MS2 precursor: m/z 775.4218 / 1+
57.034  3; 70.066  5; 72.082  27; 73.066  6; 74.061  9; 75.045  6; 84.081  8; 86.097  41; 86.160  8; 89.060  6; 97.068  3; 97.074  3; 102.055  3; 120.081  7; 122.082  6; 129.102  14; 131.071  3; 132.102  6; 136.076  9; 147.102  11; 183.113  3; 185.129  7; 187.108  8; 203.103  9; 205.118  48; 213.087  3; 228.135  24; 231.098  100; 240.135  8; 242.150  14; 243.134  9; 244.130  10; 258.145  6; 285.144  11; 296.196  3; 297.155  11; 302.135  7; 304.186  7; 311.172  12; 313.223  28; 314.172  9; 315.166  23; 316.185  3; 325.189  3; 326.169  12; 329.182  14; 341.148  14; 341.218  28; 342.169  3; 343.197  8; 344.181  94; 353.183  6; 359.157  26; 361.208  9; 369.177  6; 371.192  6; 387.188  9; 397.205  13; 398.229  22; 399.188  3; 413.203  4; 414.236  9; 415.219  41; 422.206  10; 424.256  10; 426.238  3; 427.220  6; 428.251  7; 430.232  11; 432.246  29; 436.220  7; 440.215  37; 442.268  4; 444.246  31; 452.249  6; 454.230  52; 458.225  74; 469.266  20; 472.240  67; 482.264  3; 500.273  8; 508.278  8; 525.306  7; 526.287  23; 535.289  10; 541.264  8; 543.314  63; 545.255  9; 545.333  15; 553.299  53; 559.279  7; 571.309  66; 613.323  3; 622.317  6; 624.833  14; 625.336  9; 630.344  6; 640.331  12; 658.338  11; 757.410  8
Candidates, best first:
1. TEIAGVSV, 99%
Calculated mass: 774.4123 Da; Precursor mass error: +2.8 ppm; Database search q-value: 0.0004; Organism: Homo sapiens; Precursor neutral mass: 774.415 Da; Residues the ladder does not order: T1-E2
Fragment ions:
m/z 205.118: y2
m/z 304.186: y3
m/z 361.208: y4
m/z 432.246: y5
m/z 545.333: y6
m/z 231.098: b2
m/z 344.181: b3
m/z 415.219: b4
m/z 472.240: b5
m/z 571.309: b6
m/z 658.338: b7
m/z 187.108: y2-H2O
m/z 343.197: y4-H2O
m/z 414.236: y5-H2O
m/z 397.205: b4-H2O
m/z 454.230: b5-H2O
m/z 553.299: b6-H2O
m/z 640.331: b7-H2O
m/z 74.061: a1
m/z 203.103: a2
m/z 316.185: a3
m/z 444.246: a5
m/z 543.314: a6
m/z 630.344: a7
m/z 757.410: p-H2O
m/z 185.129: int(IA)
m/z 228.135: int(AGV)
m/z 242.150: int(IAG)
m/z 243.134: int(EI)
m/z 244.130: int(GVS)
m/z 314.172: int(EIA)
m/z 315.166: int(AGVS)
m/z 341.218: int(IAGV)
m/z 371.192: int(EIAG)
m/z 72.082: immonium V
m/z 86.097: immonium L/I
m/z 102.055: immonium E

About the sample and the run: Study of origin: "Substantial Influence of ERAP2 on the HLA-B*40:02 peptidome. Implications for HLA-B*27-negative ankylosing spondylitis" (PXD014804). Sample organism: Homo sapiens. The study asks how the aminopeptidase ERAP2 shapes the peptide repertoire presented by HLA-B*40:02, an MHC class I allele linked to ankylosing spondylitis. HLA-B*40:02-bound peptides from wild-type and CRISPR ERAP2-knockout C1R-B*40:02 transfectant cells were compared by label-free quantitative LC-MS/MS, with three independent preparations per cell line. Digestion protocol: none (no protease). Acquired on Q Exactive with HCD.